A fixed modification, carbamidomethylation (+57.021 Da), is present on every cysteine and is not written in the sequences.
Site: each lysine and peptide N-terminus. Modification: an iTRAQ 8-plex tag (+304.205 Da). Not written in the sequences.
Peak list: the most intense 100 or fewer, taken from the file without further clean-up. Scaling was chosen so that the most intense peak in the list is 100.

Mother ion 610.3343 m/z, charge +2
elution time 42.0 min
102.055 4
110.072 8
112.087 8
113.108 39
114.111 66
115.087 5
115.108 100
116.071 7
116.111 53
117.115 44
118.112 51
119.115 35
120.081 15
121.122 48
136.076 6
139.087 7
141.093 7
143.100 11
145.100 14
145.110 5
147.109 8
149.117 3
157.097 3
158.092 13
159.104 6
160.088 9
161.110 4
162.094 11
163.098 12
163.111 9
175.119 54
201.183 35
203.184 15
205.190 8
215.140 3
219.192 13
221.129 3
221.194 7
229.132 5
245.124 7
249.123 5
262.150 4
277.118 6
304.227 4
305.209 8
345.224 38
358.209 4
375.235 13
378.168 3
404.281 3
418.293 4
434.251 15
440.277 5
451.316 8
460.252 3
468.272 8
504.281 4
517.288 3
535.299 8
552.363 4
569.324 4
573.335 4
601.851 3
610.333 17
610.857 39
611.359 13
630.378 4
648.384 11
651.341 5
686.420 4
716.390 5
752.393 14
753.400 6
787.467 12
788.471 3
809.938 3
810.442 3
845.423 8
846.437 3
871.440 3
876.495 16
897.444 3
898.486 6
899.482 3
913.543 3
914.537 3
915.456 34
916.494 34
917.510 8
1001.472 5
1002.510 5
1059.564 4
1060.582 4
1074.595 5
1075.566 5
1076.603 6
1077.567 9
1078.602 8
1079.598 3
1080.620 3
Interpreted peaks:
- y1, 175.119
- y2, 262.150
- y3, 375.235
- y4, 504.281
- y5, 651.341
- y6, 752.393
- b1, 468.272
- b2, 569.324
- b3, 716.390
- b4, 845.423
- y1-NH3, 158.092
- y2-NH3, 245.124
- y3-NH3, 358.209
- a1, 440.277
- precursor++, 610.333
- TFE internal, 378.168
- Imm-E, 102.055
- Imm-R-NH3, 112.087
- Imm-Y, 136.076
- tag reporter, 113.108
- tag reporter, 114.111
- tag reporter, 115.108
- tag reporter, 116.111
- tag reporter, 117.115
- tag reporter, 118.112
- tag reporter, 119.115
- tag reporter, 121.122
- y6 isotope, 753.400
Peptide call: YTFELSR, probability 0.99
Modifications: only the fixed ones
Theoretical neutral mass: 1218.6551 Da
Precursor error: -0.9 ppm
Intensity explained: 50%
Bonds covered: 6 of 6
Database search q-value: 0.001
Order taken from the database: none
Likely co-fragmented peptide: ETLIDVAR, charge 2, m/z 610.86; its peaks: y3 345.224, y4 460.252, b2 535.299, y5 573.335, b3 648.384, y6 686.420, y7 787.467, b5 876.495

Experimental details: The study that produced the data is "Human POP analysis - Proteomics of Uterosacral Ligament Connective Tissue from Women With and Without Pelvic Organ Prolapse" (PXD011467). Sample from Homo sapiens. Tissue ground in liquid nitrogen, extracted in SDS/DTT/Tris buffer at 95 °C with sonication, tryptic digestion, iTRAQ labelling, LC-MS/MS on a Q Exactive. Recorded for this sample: material: uterosacral ligament connective tissue. Cleavage enzyme: trypsin. Run on Q Exactive.